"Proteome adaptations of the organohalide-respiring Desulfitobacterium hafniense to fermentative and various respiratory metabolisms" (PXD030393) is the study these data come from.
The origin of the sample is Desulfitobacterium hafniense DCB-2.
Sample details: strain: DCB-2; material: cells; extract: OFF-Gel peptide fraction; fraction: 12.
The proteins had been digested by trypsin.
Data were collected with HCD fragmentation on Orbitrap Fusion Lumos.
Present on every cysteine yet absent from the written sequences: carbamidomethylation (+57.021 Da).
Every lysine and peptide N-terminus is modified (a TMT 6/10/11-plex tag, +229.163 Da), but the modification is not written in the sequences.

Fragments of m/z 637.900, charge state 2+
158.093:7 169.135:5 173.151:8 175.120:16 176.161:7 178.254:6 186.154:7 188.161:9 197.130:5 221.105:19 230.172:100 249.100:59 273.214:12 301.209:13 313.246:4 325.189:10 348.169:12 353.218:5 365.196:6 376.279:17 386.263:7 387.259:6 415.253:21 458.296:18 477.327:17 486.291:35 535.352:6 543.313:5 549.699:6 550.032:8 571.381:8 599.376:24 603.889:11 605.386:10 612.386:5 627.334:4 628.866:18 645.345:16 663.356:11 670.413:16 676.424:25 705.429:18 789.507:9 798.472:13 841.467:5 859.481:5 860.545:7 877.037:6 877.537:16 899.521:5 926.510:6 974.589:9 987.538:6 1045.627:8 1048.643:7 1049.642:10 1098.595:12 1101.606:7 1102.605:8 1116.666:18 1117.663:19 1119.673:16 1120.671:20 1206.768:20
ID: ANAIAQTK - secure, 99%
Theoretical neutral mass: 1273.7760 Da
Matched intensity: 43%
Taxon: Desulfitobacterium hafniense
Measured neutral mass: 1273.785 Da
Specificity: one end was not made by the enzyme
Order taken from the database: none
Fragment annotation: 230.17 [intact tag] | 273.21 [a1] | 301.21 [b1] | 376.28 [y1] | 387.26 [a2] | 415.25 [b2] | 458.30 [a3] | 477.33 [y2] | 486.29 [b3] | 571.38 [a4] | 599.38 [b4] | 605.39 [y3] | 670.41 [b5] | 676.42 [y4] | 789.51 [y5] | 798.47 [b6] | 860.55 [y6] | 899.52 [b7] | 974.59 [y7]